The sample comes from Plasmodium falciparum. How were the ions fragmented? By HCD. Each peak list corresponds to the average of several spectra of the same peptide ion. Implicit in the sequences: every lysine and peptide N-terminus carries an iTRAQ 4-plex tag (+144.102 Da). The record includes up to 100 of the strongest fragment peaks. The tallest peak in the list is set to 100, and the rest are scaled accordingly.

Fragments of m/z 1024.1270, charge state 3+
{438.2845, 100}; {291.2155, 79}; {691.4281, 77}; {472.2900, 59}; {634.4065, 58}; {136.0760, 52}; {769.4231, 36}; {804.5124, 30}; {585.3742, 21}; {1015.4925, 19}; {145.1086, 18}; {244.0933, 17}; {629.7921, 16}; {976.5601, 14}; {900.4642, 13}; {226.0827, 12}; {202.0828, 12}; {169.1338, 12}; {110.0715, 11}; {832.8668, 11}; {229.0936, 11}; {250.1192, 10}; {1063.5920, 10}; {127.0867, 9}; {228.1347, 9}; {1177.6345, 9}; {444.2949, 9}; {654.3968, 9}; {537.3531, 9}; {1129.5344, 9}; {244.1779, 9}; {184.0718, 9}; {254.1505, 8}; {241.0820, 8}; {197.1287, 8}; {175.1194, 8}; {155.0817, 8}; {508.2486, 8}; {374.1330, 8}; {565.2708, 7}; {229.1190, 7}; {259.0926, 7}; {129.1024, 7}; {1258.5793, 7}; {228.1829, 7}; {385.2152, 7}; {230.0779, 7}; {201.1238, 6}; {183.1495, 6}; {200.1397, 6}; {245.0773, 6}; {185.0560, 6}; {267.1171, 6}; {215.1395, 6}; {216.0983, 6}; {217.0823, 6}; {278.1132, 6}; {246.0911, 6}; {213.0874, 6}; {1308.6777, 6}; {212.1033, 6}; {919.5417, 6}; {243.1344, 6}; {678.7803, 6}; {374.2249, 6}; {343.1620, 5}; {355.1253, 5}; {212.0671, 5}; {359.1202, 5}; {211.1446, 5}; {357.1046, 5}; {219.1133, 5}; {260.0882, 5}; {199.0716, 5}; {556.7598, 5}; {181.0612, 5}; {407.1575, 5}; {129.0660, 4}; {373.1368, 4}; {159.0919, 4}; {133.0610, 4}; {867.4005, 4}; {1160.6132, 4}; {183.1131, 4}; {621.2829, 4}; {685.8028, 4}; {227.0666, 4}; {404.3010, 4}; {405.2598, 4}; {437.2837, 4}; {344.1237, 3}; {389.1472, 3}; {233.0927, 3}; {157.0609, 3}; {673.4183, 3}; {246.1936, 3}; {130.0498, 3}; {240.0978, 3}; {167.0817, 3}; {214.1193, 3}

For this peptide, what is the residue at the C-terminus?
Lysine, i.e. K.

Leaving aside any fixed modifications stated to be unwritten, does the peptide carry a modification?
Yes, the peptide has phosphorylation on S5.

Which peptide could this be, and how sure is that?
VEVLS(ph)DMDNEENYMNSGDLGPVFK
How sure: 99%

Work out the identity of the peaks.
127.0867 internal GP-28 | 136.0760 Y immonium | 145.1086 tag ion | 155.0817 internal GP | 169.1338 internal PV-28 | 184.0718 internal NS-18 | 197.1287 internal PV | 201.1238 internal EV-28 | 202.0828 internal NS | 216.0983 internal NE-28 | 226.0827 internal NE-18 | 229.1190 internal EV | 230.0779 internal DN | 241.0820 internal EE-18 | 244.0933 internal NE | 244.1779 b1 | 246.0911 internal MN | 250.1192 internal NY-28 | 254.1505 internal GPV | 259.0926 internal EE | 260.0882 internal SGD | 278.1132 internal NY | 291.2155 y1 | 343.1620 internal GDLG | 355.1253 internal NEE-18 | 359.1202 internal DNE | 373.1368 internal NEE | 374.1330 internal NSGD | 389.1472 internal ENY-18 | 407.1575 internal ENY | 438.2845 y2 | 444.2949 a3 | 472.2900 b3 | 537.3531 y3 | 585.3742 b4 | 634.4065 y4 | 654.3968 b5-98 | 691.4281 y5 | 769.4231 b6-98 | 804.5124 y6 | 867.4005 b6 | 900.4642 b7-98 | 919.5417 y7 | 976.5601 y8 | 1015.4925 b8-98 | 1063.5920 y9 | 1129.5344 b9-98 | 1160.6132 y10-17 | 1177.6345 y10 | 1258.5793 b10-98 | 1308.6777 y11

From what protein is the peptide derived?
Rhoptry surface protein CERLI1 (CERLI1, O96188), residues 412 to 435.